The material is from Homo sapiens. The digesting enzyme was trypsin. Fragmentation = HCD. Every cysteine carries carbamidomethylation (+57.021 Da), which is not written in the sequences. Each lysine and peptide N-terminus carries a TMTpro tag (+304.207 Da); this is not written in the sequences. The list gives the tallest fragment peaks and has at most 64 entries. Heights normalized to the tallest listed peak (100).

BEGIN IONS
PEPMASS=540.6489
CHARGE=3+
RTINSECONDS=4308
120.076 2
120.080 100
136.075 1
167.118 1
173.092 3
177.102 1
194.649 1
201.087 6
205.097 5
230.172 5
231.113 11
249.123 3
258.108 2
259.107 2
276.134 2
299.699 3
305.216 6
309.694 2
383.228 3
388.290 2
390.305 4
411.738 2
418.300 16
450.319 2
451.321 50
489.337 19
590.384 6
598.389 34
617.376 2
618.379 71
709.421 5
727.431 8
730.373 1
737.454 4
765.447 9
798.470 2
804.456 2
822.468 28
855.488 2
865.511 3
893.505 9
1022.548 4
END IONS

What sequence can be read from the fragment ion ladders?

The neutral mass is 1618.925 Da for the 3+ precursor at m/z 540.6489.

y series, C-terminal residue first, counted from water plus a proton (19.018):
y1 451.321: +432.303 = K(+304.21)
y2 598.389: +147.068 = F
y3 727.431: +129.042 = E
y4 798.470: +71.039 = A
y5 855.488: +57.018 = G
What remains between the final y ion and the whole peptide (MH+)? 764.44 = a gap of unknown composition

b ladder from the N-terminus, baseline proton = 1.007:
b1 418.300: +417.293 = L/I with the terminal +304.21
b2 489.337: +71.037 = A
b3 618.379: +129.042 = E
b4 765.447: +147.068 = F
b5 822.468: +57.021 = G
b6 893.505: +71.037 = A
b7 1022.548: +129.043 = E
(MH+ - H2O) less the final b ion: 579.37 = a gap, perhaps F + K(+304.21)

Peptide match LAEFGAEFK; calc. mass 1618.922 Da. The ladders do not distinguish L from I.

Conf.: 0.99
Interpreted peaks:
120.080 imm. F
173.092 internal AE-CO
177.102 internal FG-CO
201.087 internal AE
205.097 internal FG
258.108 internal GAE
276.134 internal FGA
299.699 y2^2+
305.216 cleaved tag
390.305 a1
418.300 b1
451.321 y1
489.337 b2
590.384 a3
598.389 y2
618.379 b3
709.421 y3-H2O
727.431 y3
737.454 a4
765.447 b4
798.470 y4
804.456 b5-H2O
822.468 b5
855.488 y5
865.511 a6
893.505 b6
1022.548 b7